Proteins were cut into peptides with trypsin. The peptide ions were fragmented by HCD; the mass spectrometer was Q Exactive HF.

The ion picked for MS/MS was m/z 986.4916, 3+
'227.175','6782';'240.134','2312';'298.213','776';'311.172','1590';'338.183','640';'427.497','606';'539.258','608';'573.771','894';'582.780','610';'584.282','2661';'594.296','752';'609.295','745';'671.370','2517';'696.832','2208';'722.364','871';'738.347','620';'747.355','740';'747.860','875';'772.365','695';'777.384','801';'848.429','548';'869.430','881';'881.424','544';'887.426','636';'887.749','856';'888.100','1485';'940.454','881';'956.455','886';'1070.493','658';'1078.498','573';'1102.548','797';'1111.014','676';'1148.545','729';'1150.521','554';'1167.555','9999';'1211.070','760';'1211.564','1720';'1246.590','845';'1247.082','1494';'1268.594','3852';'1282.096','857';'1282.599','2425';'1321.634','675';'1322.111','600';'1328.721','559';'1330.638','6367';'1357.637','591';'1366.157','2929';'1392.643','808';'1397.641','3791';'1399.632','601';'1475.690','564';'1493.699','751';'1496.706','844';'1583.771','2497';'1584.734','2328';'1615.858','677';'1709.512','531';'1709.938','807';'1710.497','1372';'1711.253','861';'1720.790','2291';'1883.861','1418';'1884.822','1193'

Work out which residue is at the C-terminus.
Arginine, i.e. R.

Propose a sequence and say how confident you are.
LIAPAAAESHLYHSVETPNSFQQQYR
Certainty: 0.99

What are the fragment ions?
b(2) 227.175 | APA internal 240.134 | b(3) 298.213 | APAA internal 311.172 | y(2) 338.183 | y(9)²⁺ 584.282 | y(4) 594.296 | y(5) 722.364 | y(6) 869.430 | y(23)³⁺ 887.426 | y(7) 956.455 | y(8) 1070.493 | y(18)²⁺ 1111.014 | y(9)-NH3 1150.521 | y(9) 1167.555 | y(20)²⁺ 1211.070 | y(20)²⁺ iso1 1211.564 | b(23)²⁺ 1246.590 | b(23)²⁺ iso1 1247.082 | y(10) 1268.594 | y(22)²⁺ 1282.096 | y(22)²⁺ iso1 1282.599 | y(23)-H2O²⁺ 1321.634 | y(23)-NH3²⁺ 1322.111 | y(23)²⁺ 1330.638 | y(24)-NH3²⁺ 1357.637 | y(24)²⁺ 1366.157 | y(11) 1397.641 | y(12) 1496.706 | y(13) 1583.771 | y(14) 1720.790 | y(15) 1883.861